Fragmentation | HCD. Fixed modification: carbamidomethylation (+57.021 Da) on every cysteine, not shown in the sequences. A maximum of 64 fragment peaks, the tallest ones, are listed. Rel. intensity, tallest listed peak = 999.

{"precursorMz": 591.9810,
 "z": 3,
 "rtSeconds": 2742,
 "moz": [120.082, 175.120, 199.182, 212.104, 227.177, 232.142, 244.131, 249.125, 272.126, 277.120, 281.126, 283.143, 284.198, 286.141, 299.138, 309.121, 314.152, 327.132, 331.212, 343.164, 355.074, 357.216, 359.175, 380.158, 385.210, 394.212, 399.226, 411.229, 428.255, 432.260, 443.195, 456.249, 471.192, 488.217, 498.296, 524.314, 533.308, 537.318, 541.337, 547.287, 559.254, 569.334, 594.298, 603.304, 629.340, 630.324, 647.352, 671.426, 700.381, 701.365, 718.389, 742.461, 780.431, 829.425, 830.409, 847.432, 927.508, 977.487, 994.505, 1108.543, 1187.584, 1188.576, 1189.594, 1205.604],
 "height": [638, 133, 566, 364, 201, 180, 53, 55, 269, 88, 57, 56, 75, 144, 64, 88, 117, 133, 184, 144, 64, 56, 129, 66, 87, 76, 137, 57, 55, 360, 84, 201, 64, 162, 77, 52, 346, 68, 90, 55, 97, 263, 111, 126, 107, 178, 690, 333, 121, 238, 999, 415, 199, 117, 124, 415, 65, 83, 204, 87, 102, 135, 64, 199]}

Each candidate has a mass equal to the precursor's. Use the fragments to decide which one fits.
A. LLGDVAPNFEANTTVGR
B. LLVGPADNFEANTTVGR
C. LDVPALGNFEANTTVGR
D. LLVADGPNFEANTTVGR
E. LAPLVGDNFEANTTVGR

The peptide is LLGDVAPNFEANTTVGR (A).

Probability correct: 99%
Peak identities: immonium F = 120.082, y1 = 175.120, a2 = 199.182, int. PN = 212.104, b2 = 227.177, y2 = 232.142, int. FE-CO = 249.125, int. GDV = 272.126, int. FE = 277.120, int. APN = 283.143, b3 = 284.198, int. LGD = 286.141, y3 = 331.212, int. GDVA = 343.164, int. PNF = 359.175, int. LGDV = 385.210, b4 = 399.226, y4 = 432.260, int. PNFE = 488.217, b5 = 498.296, y5 = 533.308, a6 = 541.337, int. PNFEA = 559.254, b6 = 569.334, y11-H2O^2 = 594.298, y11^2 = 603.304, y6-H2O = 629.340, y6-NH3 = 630.324, y6 = 647.352, y7-H2O = 700.381, y7-NH3 = 701.365, y7 = 718.389, b8 = 780.431, y8-H2O = 829.425, y8-NH3 = 830.409, y8 = 847.432, b9 = 927.508, y9 = 994.505, y10 = 1108.543, y11-H2O = 1187.584, y11-NH3 = 1188.576, y11 = 1205.604